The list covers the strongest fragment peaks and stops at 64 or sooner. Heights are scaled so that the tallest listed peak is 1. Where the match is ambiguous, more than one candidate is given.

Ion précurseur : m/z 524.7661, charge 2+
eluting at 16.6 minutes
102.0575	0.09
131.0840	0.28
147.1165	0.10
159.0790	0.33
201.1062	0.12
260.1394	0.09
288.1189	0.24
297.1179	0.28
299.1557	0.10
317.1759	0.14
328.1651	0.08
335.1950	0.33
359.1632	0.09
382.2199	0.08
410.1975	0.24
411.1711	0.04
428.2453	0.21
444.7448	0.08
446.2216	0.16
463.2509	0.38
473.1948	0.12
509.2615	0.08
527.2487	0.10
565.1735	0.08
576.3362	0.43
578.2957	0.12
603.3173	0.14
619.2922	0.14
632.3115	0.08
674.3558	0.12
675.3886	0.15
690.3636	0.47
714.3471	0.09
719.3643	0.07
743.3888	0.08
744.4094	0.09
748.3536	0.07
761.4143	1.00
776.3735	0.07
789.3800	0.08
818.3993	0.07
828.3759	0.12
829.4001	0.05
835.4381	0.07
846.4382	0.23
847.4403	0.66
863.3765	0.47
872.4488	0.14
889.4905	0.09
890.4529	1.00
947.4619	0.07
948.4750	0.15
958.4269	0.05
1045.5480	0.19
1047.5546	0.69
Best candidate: SAEANLQSTK, 0.99
Modified residues: none
Chemical formula: C42H73N13O18
Precursor error: -1.9 ppm
Explained intensity: 43%
Precursor neutral mass: 1047.518 Da
Peaks accounted for:
335.1950 y3+
463.2509 y4+
576.3362 y5+
761.4143 y7+
890.4529 y8+
159.0790 b2+
288.1189 b3+
359.1632 b4+
473.1948 b5+
714.3471 b7+
317.1759 y3-H2O+
446.2216 y4-NH3+
872.4488 y8-H2O+
131.0840 a2+

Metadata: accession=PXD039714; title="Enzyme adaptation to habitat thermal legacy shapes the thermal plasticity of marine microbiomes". Proteins were proteolysed with trypsin. Acquisition instrument: TripleTOF 5600.